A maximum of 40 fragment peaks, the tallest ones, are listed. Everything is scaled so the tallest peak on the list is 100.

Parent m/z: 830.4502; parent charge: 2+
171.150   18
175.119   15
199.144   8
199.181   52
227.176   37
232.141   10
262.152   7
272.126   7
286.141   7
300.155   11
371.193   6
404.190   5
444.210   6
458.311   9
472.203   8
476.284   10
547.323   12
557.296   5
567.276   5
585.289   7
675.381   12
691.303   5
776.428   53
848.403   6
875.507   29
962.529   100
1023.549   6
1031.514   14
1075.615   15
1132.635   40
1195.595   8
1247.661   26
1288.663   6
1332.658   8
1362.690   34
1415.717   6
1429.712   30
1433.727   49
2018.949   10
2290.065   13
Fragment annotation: 175.119: y1, 262.152: y2, 476.284: y4, 547.323: y5, 675.381: y6, 776.428: y7, 962.529: y9, 1075.615: y10, 1132.635: y11, 1247.661: y12, 1362.690: y13, 1433.727: y14, 227.176: b2, 585.289: b6, 1415.717: y14-H2O, 567.276: b6-H2O, 199.181: a2, 557.296: a6, 286.141: int DGL, 300.155: int LAD
What it could be:
1. LLADDGLSVTQATLSR: high, 99%
Mods: none; Theoretical neutral mass: 1658.8839 Da; Mass error: +1.2 ppm; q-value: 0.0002; Protein match: Arginine repressor (argR, A0ABY3ZCD3); Location: 45-60; Stretches of unproven order: S8-V9, T13-L14

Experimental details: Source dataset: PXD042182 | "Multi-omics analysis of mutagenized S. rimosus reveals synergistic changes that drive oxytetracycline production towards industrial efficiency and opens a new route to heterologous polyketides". The sample under study is from Streptomyces rimosus subsp. rimosus. The sample: material: cells. The proteins had been digested by trypsin. What were the spectra measured on? Q Exactive HF. Where isotope peaks gave a fragment's charge, it was converted to its singly charged m/z.